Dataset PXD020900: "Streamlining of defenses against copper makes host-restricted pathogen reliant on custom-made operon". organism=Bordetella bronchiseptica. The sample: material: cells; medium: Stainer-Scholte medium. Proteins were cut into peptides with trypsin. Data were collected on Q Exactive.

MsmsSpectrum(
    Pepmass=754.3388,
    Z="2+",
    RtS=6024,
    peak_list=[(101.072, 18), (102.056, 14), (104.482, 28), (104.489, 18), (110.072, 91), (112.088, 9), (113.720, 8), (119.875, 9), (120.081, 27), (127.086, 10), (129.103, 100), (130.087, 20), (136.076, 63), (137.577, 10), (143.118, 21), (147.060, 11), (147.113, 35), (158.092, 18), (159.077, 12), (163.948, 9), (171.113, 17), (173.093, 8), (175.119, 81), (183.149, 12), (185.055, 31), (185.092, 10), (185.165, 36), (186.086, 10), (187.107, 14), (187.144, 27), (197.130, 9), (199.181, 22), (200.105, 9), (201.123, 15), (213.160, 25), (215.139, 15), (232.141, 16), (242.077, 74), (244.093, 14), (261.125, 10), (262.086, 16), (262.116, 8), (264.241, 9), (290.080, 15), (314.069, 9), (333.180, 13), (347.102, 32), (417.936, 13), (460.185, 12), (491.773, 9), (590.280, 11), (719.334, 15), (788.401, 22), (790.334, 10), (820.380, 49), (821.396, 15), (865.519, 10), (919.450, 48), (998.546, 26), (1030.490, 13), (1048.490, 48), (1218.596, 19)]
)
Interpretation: none found
Precursor neutral mass: 1506.663 Da